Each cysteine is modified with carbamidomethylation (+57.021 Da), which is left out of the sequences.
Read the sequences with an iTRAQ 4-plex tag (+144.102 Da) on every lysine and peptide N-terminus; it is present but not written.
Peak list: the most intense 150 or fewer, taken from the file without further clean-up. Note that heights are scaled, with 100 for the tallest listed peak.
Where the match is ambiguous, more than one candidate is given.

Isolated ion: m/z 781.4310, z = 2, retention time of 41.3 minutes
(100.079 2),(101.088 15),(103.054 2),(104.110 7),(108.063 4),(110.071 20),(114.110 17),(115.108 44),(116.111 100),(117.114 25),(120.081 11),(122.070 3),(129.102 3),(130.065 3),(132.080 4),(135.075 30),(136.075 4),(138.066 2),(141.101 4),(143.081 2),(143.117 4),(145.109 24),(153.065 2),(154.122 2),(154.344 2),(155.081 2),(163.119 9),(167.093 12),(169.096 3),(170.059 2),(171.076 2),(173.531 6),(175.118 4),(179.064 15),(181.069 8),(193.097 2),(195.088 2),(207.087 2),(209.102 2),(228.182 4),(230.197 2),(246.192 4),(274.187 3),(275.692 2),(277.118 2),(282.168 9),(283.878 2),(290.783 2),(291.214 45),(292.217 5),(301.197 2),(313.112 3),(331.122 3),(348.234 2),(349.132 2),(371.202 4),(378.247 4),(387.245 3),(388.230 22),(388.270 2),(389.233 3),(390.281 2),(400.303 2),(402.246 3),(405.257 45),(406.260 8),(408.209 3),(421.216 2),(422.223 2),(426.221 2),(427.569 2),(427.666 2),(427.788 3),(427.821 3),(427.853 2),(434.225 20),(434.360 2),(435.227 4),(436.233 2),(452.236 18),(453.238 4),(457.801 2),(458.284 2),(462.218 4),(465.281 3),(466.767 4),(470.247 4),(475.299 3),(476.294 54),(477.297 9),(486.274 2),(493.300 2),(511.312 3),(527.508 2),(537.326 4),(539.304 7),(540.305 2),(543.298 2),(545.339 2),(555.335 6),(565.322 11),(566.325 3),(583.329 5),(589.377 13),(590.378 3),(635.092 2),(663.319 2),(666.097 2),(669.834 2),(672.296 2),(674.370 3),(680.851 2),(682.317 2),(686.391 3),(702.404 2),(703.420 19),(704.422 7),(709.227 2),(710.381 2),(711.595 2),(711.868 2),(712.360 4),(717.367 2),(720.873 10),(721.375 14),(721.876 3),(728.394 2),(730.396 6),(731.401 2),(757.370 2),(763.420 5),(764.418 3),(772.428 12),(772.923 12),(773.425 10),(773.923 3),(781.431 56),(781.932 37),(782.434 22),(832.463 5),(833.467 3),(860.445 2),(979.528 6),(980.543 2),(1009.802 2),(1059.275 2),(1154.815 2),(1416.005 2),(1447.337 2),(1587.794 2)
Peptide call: HSTIFENLANK
Reliability: confident, 99%
Other candidates: none found
Calculated monoisotopic mass: 1560.8504 Da; Share of listed intensity explained: 65%; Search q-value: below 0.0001; Protein match: Serotransferrin (TF, P02787); Position in protein: 226-236; Protein's organism: Homo sapiens; Order not shown by the fragments: S2-T3
Peak assignments:
116.111 → reporter ion
781.431 → parent++
476.294 → y3
405.257 → y2
291.214 → y1
115.108 → reporter ion
781.932 → parent++ isotope
117.114 → reporter ion
145.109 → cleaved tag
388.230 → y2-NH3
782.434 → parent++ 2nd isotope
110.071 → immonium H
703.420 → y5
452.236 → b3-H2O
114.110 → reporter ion
589.377 → y4
772.428 → parent-H2O++
772.923 → parent-H2O++ isotope
120.081 → immonium F
565.322 → b4-H2O
773.425 → parent-H2O++ 2nd isotope
477.297 → y3 isotope
282.168 → b1
406.260 → y2 isotope
704.422 → y5 isotope
730.396 → b5
555.335 → a4
979.528 → y7
583.329 → b4
832.463 → y6
292.217 → y1 isotope
470.247 → b3
453.238 → b3-H2O isotope
389.233 → y2-NH3 isotope
686.391 → y5-NH3
274.187 → y1-NH3
566.325 → b4-H2O isotope
590.378 → y4 isotope
773.923 → parent-H2O++ 3rd isotope
387.245 → y2-H2O
833.467 → y6 isotope
702.404 → a5
731.401 → b5 isotope
458.284 → y3-H2O
421.216 → b6-H2O++
277.118 → int. FE

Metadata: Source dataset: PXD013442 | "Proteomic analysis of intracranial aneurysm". The sample material stems from Homo sapiens. Sample conditions: material: brain vessel tissue; groups in itraq mix: control and three intracranial aneurysm subgroups (pooled). The sample was digested using trypsin. The instrument in this experiment was LTQ Orbitrap; ions were fragmented by HCD.